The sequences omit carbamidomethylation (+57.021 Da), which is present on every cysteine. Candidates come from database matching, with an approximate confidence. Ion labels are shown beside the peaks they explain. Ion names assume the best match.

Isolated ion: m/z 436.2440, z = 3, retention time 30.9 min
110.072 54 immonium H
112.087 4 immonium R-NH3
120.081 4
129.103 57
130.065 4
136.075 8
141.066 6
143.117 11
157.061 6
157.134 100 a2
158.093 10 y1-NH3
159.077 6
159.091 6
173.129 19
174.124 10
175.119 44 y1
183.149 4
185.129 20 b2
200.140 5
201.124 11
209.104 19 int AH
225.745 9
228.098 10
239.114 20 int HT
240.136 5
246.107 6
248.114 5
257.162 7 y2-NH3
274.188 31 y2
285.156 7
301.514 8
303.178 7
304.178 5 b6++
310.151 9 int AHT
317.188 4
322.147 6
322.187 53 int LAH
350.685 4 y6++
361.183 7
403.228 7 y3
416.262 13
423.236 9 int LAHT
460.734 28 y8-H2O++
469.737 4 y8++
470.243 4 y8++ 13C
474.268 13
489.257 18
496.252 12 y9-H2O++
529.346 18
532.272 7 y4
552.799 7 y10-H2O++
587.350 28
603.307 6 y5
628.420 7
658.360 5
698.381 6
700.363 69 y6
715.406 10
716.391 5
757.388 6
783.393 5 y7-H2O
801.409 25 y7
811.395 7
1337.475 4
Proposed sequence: ALLAHTPAEEVR (confidence 0.99)
PTMs: none
Formula: C57H95N17O18
Calculated monoisotopic mass: 1305.7041 Da
Explained intensity: 60%
Bond coverage: 9 of 11
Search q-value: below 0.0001
Residues the ladder does not order: A1-L2, L3-A4

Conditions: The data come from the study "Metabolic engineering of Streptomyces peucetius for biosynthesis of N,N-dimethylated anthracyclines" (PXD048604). Origin (species): Streptomyces peucetius subsp. caesius. Digest: trypsin. Precursors were fragmented using HCD; instrument: Q Exactive HF.